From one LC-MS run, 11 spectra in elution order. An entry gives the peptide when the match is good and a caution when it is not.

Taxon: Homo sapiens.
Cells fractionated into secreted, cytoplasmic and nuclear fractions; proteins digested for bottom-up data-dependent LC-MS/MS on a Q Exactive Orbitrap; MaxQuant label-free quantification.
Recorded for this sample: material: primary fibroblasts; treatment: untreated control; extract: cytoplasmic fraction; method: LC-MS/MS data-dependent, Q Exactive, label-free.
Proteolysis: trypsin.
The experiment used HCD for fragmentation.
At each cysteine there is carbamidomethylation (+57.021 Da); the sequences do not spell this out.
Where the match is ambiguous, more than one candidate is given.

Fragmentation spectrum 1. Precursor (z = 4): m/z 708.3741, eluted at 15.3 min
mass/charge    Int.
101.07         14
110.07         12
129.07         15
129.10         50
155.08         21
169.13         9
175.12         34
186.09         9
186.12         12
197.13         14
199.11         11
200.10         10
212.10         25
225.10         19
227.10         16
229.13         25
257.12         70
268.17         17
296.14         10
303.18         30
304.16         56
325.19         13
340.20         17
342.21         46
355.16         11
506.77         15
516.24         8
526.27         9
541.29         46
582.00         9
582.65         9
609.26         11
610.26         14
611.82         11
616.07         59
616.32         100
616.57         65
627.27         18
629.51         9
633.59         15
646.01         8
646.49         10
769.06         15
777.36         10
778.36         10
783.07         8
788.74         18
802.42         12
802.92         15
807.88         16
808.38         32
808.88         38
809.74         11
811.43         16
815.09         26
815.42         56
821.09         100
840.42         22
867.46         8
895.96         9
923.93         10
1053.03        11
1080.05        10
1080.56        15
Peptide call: GAAGIPGGKGEKGEPGLRGEIGNPGRDGAR
Confidence in the match: fairly confident, 90%
Source protein: Collagen alpha-2(I) chain (COL1A2, P08123)
Peak labels: 101.07 = a2, 129.07 = b2, 175.12 = y1, 200.10 = b3, 212.10 = int(PGG), 229.13 = y2-NH3, 257.12 = b4, 268.17 = int(GIP), 303.18 = y3, 325.19 = int(GIPG), 340.20 = int(PGGK), 506.77 = y10++, 526.27 = int(PGGKGE), 541.29 = y16+++, 646.01 = y19+++, 788.74 = y24+++, 802.42 = y16-H2O++, 802.92 = y16-NH3++, 811.43 = y16++, 821.09 = y25+++, 1053.03 = y21-NH3++

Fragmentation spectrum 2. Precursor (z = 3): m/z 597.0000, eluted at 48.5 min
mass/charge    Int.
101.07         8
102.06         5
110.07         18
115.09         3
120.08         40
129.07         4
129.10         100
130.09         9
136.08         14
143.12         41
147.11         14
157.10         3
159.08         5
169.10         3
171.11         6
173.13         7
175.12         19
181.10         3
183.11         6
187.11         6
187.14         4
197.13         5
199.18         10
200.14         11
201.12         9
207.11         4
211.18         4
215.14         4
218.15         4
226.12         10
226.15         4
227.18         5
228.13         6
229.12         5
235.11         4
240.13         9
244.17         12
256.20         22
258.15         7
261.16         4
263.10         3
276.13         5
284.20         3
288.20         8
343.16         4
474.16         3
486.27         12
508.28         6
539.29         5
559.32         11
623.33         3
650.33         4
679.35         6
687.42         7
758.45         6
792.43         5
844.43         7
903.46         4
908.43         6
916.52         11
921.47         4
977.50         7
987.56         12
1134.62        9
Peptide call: AKLDVQFAGTAKGEVVR
Confidence in the match: fairly confident, 90%
Source protein: Filamin-C (FLNC, Q14315)
Peak labels: 101.07 = imm Q, 102.06 = imm E, 120.08 = imm F, 175.12 = y1, 183.11 = b2-NH3, 200.14 = b2, 276.13 = int(FAG), 343.16 = int(DVQ), 559.32 = y5, 623.33 = y12-NH3++, 687.42 = y6, 758.45 = y7, 916.52 = y9, 987.56 = y10, 1134.62 = y11

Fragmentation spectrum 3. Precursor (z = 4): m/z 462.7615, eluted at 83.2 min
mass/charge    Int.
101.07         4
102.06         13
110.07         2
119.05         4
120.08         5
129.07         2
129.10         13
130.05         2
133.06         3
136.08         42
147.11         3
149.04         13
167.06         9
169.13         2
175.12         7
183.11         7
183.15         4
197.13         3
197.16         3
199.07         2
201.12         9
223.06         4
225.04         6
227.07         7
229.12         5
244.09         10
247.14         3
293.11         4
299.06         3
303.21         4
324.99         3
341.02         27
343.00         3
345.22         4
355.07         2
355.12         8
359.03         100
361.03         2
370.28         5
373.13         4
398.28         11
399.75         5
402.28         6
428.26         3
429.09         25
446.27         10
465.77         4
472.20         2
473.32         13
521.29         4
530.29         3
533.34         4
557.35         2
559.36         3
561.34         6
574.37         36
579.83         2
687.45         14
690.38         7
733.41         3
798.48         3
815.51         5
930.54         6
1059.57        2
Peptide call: KLGVYEVEDQITAVRK
Confidence in the match: confident, 99%
Source protein: Prolyl endopeptidase FAP (FAP, Q12884)
Peak labels: 101.07 = imm Q, 102.06 = imm E, 129.10 = y1-H2O, 136.08 = imm Y, 147.11 = y1, 303.21 = y2, 355.12 = int(EDQ-H2O), 370.28 = a4, 373.13 = int(EDQ), 398.28 = b4, 399.75 = y7-NH3++, 402.28 = y3, 428.26 = int(TAVR), 465.77 = y8++, 472.20 = int(VEDQ), 473.32 = y4, 521.29 = y9-H2O++, 533.34 = a5, 557.35 = y5-NH3, 561.34 = b5, 574.37 = y5, 579.83 = y10++, 687.45 = y6, 690.38 = b6, 798.48 = y7-NH3, 815.51 = y7, 930.54 = y8, 1059.57 = y9

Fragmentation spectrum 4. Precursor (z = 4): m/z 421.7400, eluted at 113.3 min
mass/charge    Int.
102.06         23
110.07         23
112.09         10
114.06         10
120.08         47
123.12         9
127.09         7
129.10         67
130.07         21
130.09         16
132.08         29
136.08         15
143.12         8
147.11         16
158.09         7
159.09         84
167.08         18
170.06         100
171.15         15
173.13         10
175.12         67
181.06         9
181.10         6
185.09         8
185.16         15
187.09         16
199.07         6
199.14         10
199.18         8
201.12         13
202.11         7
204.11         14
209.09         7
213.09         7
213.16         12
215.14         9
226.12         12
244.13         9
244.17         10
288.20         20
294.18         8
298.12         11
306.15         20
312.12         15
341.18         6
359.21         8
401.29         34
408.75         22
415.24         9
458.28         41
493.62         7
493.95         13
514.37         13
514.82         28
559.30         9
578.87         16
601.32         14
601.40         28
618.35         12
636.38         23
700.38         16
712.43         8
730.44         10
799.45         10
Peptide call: WQ(+0.98)PDKLVVVWTRR
Confidence in the match: tentative, 60%
Close rivals: WQPDKLVVVWTRR isolated at M+1 (tentative, 40%)
Deamidation and a 13C precursor both add about 1 Da.
Peak labels (best match): 112.09 = imm R-NH3, 158.09 = y1-NH3, 159.09 = imm W, 175.12 = y1, 298.12 = b2-H2O, 341.18 = int(PDK), 359.21 = y5++, 408.75 = y6++, 415.24 = y3-NH3, 458.28 = y7++, 514.82 = y8++, 578.87 = y9++, 601.32 = y4-NH3, 618.35 = y4, 636.38 = y10++, 700.38 = y5-NH3, 799.45 = y6-NH3

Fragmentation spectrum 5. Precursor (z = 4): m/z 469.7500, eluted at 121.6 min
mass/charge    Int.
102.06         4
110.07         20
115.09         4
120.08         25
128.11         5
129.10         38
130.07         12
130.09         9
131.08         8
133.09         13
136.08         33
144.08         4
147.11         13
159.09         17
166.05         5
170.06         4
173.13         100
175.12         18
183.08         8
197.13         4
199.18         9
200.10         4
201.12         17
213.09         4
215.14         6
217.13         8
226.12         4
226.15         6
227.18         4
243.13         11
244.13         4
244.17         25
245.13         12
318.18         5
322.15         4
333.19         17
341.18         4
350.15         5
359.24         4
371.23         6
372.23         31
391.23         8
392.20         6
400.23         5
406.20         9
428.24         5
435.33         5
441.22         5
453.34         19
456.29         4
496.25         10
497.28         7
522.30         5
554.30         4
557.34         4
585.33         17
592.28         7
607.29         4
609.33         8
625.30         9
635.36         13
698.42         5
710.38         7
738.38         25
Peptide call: AQSAPDKDKWLPFFPK isolated at M+1
Confidence in the match: fairly confident, 90%
Source protein: Rho guanine nucleotide exchange factor 11 (ARHGEF11, O15085)
Peak labels: 120.08 = imm F, 129.10 = y1-H2O, 130.09 = y1-NH3, 147.11 = y1, 159.09 = imm W, 183.08 = b2-NH3, 200.10 = b2, 226.15 = y2-H2O, 244.17 = y2, 318.18 = y5++, 391.23 = y3, 635.36 = y5
Looks chimeric with: RLSVELTSSLFR, 3+, precursor 469.94. Ions: 175.12 = y1, 456.29 = b4, 522.30 = y4, 585.33 = b5, 609.33 = y5, 698.42 = b6, 710.38 = y6

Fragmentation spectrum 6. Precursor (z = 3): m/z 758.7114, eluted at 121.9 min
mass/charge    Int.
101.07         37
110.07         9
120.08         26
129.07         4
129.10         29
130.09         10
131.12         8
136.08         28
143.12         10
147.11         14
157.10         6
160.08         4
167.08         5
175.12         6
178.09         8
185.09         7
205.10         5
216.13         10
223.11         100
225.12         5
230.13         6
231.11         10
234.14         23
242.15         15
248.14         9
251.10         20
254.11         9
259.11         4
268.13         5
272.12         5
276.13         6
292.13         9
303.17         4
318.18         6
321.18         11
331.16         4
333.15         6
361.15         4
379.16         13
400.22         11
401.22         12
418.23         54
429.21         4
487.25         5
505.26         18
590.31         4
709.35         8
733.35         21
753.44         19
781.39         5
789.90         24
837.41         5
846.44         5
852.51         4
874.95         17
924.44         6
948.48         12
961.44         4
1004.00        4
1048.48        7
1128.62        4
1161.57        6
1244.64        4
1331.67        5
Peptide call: SYQFGIIGNDRVSGAGFSPSSK
Confidence in the match: confident, 99%
Source protein: 182 kDa tankyrase-1-binding protein (TNKS1BP1, Q9C0C2)
Peak labels: 101.07 = imm Q, 120.08 = imm F, 129.07 = int(GA), 129.10 = y1-H2O, 130.09 = y1-NH3, 136.08 = imm Y, 147.11 = y1, 157.10 = int(SP-CO), 167.08 = int(SP-H2O), 185.09 = int(SP), 205.10 = int(FG), 216.13 = y2-H2O, 223.11 = a2, 234.14 = y2, 248.14 = int(QF-CO), 251.10 = b2, 254.11 = int(SPS-H2O), 272.12 = int(SPS), 276.13 = int(QF), 292.13 = int(YQ), 303.17 = y3-H2O, 318.18 = int(FGI), 321.18 = y3, 333.15 = int(QFG), 361.15 = b3-H2O, 379.16 = b3, 400.22 = y4-H2O, 418.23 = y4, 487.25 = y5-H2O, 505.26 = y5, 590.31 = y12++, 709.35 = y7, 733.35 = y15++, 789.90 = y16++, 837.41 = y9, 846.44 = y17++, 874.95 = y18++, 924.44 = y10, 948.48 = y19++, 1004.00 = y20-NH3++

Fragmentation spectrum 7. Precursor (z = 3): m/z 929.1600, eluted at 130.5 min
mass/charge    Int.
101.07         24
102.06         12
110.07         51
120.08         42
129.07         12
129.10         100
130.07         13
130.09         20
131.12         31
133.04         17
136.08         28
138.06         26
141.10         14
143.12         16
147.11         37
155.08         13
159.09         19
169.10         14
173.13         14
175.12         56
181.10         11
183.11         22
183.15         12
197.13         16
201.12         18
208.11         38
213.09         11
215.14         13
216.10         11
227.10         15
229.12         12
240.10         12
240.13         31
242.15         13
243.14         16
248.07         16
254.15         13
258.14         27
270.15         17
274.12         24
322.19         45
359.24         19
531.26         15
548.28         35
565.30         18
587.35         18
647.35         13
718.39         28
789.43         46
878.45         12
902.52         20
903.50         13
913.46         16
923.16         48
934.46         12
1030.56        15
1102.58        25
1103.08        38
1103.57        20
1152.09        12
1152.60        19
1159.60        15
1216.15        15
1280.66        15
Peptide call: QPEKVAATRQEIFQEQLAAVPEFR
Confidence in the match: confident, 99%
Source protein: Coatomer subunit gamma-1 (COPG1, Q9Y678)
Peak labels: 101.07 = a1, 102.06 = imm E, 120.08 = imm F, 175.12 = y1, 208.11 = b2-H2O, 242.15 = int(VAA), 322.19 = y2, 531.26 = y4-NH3, 548.28 = y4, 565.30 = b5-NH3, 647.35 = y5, 718.39 = y6, 789.43 = y7, 878.45 = b15++, 902.52 = y8, 923.16 = parent-H2O+++, 1030.56 = y9, 1102.58 = y19++, 1103.08 = y19++ M+1, 1159.60 = y10, 1216.15 = y21++, 1280.66 = y22++

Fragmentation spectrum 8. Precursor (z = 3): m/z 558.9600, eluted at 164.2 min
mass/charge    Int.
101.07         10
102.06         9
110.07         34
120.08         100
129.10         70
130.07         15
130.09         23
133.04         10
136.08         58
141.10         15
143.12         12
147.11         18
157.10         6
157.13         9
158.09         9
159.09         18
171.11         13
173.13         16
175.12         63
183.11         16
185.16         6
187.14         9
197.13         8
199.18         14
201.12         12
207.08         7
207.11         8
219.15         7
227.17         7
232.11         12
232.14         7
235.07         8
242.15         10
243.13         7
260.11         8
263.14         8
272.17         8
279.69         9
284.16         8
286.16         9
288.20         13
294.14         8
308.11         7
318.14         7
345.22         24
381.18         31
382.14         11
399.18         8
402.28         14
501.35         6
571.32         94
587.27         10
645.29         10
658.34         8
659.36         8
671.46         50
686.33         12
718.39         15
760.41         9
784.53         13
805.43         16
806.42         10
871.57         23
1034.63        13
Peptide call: M(+15.99)SFCVYSILGVVKR
Confidence in the match: confident, 99%
Source protein: Exportin-5 (XPO5, Q9HAV4)
Peak labels: 120.08 = imm F, 133.04 = imm C(cam), 136.08 = imm Y, 158.09 = y1-NH3, 175.12 = y1, 207.08 = a2, 235.07 = b2, 279.69 = y5++, 318.14 = b3-CH4SO, 382.14 = b3, 402.28 = y3, 501.35 = y4, 671.46 = y6, 784.53 = y7, 871.57 = y8, 1034.63 = y9

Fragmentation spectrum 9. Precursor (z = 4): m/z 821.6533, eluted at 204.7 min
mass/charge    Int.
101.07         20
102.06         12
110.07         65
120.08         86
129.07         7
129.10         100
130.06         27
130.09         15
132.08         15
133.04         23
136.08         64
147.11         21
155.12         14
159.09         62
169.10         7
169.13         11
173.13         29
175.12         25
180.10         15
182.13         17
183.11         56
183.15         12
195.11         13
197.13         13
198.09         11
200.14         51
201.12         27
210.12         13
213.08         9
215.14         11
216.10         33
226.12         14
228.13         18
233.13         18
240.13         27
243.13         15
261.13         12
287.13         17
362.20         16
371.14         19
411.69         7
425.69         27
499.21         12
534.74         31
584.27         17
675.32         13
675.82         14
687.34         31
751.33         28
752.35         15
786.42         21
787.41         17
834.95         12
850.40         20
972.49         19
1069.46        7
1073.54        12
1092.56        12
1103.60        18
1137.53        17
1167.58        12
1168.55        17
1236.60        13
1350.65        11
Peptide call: QVCAGNTHFAVVTVEKELYTWVNM(+15.99)QGGTK
Confidence in the match: tentative, 60%
Peak labels: 101.07 = a1, 102.06 = imm E, 110.07 = imm H, 120.08 = imm F, 129.07 = int(AG), 129.10 = y1-H2O, 130.09 = y1-NH3, 133.04 = imm C(cam), 136.08 = imm Y, 147.11 = y1, 159.09 = imm W, 173.13 = int(VT-CO), 183.11 = int(VT-H2O), 198.09 = int(NT-H2O), 200.14 = a2, 201.12 = int(VT), 210.12 = b2-H2O, 215.14 = int(EL-CO), 216.10 = int(NT), 228.13 = b2, 243.13 = int(EL), 362.20 = y4, 371.14 = b3-NH3, 425.69 = b8-H2O++, 499.21 = b9-H2O++, 534.74 = b10-H2O++, 584.27 = b11-H2O++, 687.34 = y7-CH4SO, 751.33 = y7, 850.40 = y8, 972.49 = y9-CH4SO, 1069.46 = b10-NH3, 1073.54 = y10-CH4SO, 1137.53 = y10, 1236.60 = y11-CH4SO

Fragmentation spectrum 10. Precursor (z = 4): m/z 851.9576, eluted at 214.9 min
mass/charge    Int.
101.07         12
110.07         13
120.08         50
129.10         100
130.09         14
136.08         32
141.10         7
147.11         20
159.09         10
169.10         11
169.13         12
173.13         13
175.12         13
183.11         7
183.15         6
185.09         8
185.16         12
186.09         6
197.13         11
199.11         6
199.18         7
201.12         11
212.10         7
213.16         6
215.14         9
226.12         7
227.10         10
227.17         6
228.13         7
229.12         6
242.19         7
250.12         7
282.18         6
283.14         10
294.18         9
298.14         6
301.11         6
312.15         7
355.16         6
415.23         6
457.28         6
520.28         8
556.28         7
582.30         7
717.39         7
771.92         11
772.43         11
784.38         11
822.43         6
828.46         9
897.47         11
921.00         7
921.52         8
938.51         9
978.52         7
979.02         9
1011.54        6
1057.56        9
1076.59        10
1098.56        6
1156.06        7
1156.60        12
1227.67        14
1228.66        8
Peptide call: LSDPANWLKIDPVN(+0.98)GQITTIAVLDRESPNVK
Confidence in the match: fairly confident, 85%
Source protein: Cadherin-2 (CDH2, P19022)
Peak labels: 101.07 = imm Q, 129.10 = y1-H2O, 130.09 = y1-NH3, 147.11 = y1, 159.09 = imm W, 173.13 = a2, 183.11 = b2-H2O, 201.12 = b2, 283.14 = int(PAN), 298.14 = b3-H2O, 301.11 = int(N(+0.98)GQ), 312.15 = int(DPV), 415.23 = y7++, 457.28 = y4, 520.28 = y9-H2O++, 582.30 = int(PANWL), 771.92 = y14++, 828.46 = y15++, 921.00 = y17++, 978.52 = y18++, 979.02 = y18++ M+1, 1057.56 = y9, 1076.59 = y20++, 1227.67 = y11

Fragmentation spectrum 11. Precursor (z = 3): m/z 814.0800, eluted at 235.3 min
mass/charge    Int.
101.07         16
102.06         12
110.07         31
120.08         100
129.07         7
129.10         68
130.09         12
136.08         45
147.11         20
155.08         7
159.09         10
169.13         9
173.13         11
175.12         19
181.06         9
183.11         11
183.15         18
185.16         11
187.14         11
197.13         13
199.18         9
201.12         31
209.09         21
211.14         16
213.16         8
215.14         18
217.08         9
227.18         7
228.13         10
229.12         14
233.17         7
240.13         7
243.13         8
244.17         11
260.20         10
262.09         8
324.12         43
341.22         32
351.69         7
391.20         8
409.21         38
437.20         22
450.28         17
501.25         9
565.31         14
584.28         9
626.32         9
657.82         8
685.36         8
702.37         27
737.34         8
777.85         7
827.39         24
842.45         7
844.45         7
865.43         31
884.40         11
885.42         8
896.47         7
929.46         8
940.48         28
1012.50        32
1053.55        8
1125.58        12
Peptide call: QPDLFKDIINMLFYHDRFK
Confidence in the match: fairly confident, 90%
Source protein: Glycogen phosphorylase, liver form (PYGL, P06737)
Peak labels: 101.07 = a1, 110.07 = imm H, 120.08 = imm F, 129.10 = y1-H2O, 130.09 = y1-NH3, 136.08 = imm Y, 147.11 = y1, 199.18 = int(II-CO), 201.12 = int(DL-CO), 209.09 = b2-NH3, 227.18 = int(II), 228.13 = int(IN), 229.12 = int(DL), 324.12 = b3-NH3, 341.22 = int(IIN), 351.69 = y5++, 391.20 = int(FKD), 437.20 = b4-NH3, 450.28 = y3, 565.31 = y4, 584.28 = b5-NH3, 702.37 = y5, 827.39 = b7-NH3, 865.43 = y6, 940.48 = b8-NH3, 1012.50 = y7, 1125.58 = y8